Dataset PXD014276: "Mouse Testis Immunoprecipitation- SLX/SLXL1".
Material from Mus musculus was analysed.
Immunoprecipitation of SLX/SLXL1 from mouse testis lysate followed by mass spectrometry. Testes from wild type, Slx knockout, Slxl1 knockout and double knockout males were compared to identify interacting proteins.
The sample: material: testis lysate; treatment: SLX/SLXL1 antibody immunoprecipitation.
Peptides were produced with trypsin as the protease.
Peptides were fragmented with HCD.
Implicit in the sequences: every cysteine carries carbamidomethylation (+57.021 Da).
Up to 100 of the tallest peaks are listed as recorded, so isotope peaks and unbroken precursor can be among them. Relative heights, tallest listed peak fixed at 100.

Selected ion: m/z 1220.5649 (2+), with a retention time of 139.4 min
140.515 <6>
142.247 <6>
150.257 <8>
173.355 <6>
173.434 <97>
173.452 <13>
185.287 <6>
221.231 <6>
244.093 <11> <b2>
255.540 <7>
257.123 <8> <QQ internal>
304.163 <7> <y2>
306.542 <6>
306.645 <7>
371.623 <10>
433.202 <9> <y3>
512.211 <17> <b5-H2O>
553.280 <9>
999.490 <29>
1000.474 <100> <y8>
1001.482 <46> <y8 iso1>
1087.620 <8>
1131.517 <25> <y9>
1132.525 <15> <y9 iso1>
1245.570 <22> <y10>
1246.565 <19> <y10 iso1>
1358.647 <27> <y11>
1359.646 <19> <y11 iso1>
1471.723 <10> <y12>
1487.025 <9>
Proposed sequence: DQQSAFYEILNMPNLNEEQ(+0.98)R - favoured or DQQSAFYEILNMPN(+0.98)LNEEQR - outside chance or DQQSAFYEILNMPNLN(+0.98)EEQR - outside chance
The fragments leave the site open.
Protein: Immunoglobulin G-binding protein A (spa, P38507) | Protein positions: 103-122 | Observed mass: 2439.115 Da